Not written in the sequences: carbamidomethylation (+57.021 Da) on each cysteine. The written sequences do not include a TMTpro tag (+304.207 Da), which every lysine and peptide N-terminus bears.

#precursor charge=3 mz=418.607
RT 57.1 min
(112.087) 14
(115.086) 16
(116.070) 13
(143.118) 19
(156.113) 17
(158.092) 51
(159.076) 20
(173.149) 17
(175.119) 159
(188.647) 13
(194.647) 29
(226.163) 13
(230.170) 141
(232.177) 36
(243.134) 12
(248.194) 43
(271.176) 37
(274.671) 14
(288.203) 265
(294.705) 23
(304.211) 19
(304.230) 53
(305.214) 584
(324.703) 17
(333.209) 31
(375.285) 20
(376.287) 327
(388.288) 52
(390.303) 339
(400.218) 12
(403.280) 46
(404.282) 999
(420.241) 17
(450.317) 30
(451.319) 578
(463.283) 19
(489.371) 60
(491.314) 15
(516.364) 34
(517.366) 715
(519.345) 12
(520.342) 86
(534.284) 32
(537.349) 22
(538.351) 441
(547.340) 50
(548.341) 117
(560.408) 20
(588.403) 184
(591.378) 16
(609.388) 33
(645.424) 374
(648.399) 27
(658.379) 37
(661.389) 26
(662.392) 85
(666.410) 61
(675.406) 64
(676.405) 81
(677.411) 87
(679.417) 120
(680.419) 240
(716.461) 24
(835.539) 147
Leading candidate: VIAGASK - 0.99
Elemental formula: C44[13C]14H102N10[15N]4O15
Calculated mass: 1252.8000 Da
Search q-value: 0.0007
Protein match: Thyroid hormone receptor-associated protein 3 (Thrap3, Q569Z6)
Location: 453-459
Taxon: Mus musculus
Order not fixed by the main ion series: none
Peaks accounted for:
int(AS) 159.08
y1²⁺ 226.16
tag ion 305.21
y4-H2O²⁺ 324.70
a1 376.29
b1 404.28
y1 451.32
a2 489.37
b2 517.37
y2-H2O 520.34
y2 538.35
a3 560.41
b3 588.40
y3-H2O 591.38
y3 609.39
b4 645.42
y4-H2O 648.40
y4 666.41
b5 716.46

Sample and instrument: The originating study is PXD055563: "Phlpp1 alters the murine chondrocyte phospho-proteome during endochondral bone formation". The material is from Mus musculus. Conditions of this sample: material: chondrocytes; extract: total protein (unenriched); fraction: 04. The sample was digested using trypsin. The mass spectrometer used for acquisition was Orbitrap Fusion Lumos.